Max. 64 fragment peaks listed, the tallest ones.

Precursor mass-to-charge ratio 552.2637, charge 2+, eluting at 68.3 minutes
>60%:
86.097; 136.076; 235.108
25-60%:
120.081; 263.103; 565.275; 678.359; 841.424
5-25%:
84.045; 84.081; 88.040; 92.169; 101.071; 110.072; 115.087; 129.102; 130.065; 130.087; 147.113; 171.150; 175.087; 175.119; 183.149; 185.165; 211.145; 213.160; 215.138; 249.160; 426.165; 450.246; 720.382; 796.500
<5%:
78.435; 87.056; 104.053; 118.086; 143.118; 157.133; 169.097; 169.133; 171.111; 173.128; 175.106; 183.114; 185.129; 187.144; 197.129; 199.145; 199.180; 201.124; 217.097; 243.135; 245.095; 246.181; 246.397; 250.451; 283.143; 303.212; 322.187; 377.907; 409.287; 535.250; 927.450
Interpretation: DFYLDQFR (confidence 0.99)
Modifications: none
Elemental formula: C52H70N12O15
Calculated monoisotopic mass: 1102.5084 Da
Intensity explained: 63%
Cleavages seen: 6 of 7
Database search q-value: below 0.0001
Observed mass: 1102.513 Da
Residues the ladder does not order: D1-F2
Peaks accounted for:
84.05	Imm-Q-17
86.10	Imm-L/I
88.04	a1
101.07	Imm-Q
120.08	Imm-F
136.08	Imm-Y
175.12	y1
235.11	a2
245.10	b2-18
263.10	b2
283.14	y4^2
322.19	y2
426.17	b3
450.25	y3
565.28	y4
678.36	y5
841.42	y6

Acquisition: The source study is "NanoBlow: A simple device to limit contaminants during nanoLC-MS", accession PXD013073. This sample is of Mus musculus origin. Recorded for this sample: material: brain tryptic digest; dose: 100 ng peptide injected. Digestion was done with trypsin. Precursors were fragmented using HCD; instrument: Q Exactive.